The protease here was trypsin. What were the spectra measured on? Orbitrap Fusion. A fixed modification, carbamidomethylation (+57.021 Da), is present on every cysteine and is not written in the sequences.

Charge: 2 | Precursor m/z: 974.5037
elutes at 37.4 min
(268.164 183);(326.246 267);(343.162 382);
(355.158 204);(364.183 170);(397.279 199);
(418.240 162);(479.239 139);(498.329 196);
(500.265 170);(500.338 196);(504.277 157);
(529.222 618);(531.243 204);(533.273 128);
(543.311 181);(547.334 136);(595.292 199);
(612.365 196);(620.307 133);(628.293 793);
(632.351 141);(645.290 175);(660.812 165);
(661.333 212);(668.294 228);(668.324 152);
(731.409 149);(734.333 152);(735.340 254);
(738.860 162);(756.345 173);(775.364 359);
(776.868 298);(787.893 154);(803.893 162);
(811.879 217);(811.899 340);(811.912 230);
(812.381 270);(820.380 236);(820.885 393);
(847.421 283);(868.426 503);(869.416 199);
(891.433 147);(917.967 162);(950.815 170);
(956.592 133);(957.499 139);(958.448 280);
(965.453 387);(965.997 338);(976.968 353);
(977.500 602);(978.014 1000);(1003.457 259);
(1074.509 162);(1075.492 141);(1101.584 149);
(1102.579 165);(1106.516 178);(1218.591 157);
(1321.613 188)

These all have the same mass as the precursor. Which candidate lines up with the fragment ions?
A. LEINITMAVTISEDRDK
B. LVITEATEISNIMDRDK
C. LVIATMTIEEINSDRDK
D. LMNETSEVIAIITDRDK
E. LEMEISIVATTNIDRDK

C, peptide LVIATMTIEEINSDRDK. In terms of matched b and y ions, the counts are 3 for A, 8 for B, 13 for C, 3 for D and 3 for E.

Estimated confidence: very high, 99%
Peak labels: y15++ 868.43, p-NH3++ 966.00, y7 847.42, y8-H2O 958.45, y14++ iso1 812.38, b3 326.25, y14++ 811.88, b4 397.28, b5 498.33, b10 iso1 1102.58, y3 418.24, y16++ 917.97, y10 1218.59, y6 734.33, b10 1101.58, y5 620.31, y4 533.27